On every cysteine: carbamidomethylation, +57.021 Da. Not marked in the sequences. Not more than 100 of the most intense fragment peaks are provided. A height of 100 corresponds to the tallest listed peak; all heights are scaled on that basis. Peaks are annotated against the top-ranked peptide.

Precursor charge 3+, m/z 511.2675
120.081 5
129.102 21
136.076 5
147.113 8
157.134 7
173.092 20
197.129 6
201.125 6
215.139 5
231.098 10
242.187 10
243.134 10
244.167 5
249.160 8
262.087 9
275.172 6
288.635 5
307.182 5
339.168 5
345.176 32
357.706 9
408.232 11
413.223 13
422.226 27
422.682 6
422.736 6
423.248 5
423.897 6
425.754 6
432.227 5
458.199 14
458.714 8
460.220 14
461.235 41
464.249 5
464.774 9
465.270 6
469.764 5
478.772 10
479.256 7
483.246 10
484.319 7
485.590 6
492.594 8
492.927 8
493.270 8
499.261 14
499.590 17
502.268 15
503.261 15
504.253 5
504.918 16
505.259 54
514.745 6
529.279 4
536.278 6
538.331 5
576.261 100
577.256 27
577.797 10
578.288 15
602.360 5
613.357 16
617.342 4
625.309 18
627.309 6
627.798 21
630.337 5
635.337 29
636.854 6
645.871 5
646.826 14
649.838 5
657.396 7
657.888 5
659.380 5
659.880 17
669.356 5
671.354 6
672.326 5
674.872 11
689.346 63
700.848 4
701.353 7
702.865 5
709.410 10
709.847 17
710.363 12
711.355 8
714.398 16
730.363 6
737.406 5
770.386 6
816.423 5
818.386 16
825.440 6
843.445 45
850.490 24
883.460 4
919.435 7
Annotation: [(147.113, "y1 +K"), (275.172, "y2 +Q"), (461.235, "y4 +GE"), (576.261, "y5 +D"), (288.635, "y5^2"), (689.346, "y6 +L"), (345.176, "y6^2"), (818.386, "y7 +E"), (919.435, "y8 +T"), (460.220, "y8^2"), (709.847, "y12^2"), (242.187, "b2 +IK"), (484.319, "b4 +EL"), (613.357, "b5 +E"), (307.182, "b5^2"), (714.398, "b6 +T"), (357.706, "b6^2"), (843.445, "b7 +E"), (422.226, "b7^2"), (478.772, "b8^2 +L"), (536.278, "b9^2 +D"), (129.102, "y1-H2O"), (672.326, "y6-NH3"), (700.848, "y12-H2O^2"), (701.353, "y12-NH3^2"), (825.440, "b7-H2O"), (413.223, "b7-H2O^2"), (469.764, "b8-H2O^2"), (505.259, "precursor-H2O^3"), (215.139, "int(EL-CO)"), (231.098, "int(ET)"), (243.134, "int(EL)")]
ID: IKELETELDGEQK - almost certain, 99%
Modified residues: none
Molecular formula: C65H110N16O26
Bond coverage: 10 of 12
Stretches of unproven order: E3-L4, G10-E11

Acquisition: Sample details: run type: standard. Fragmentation by HCD. Material: synthetic peptides.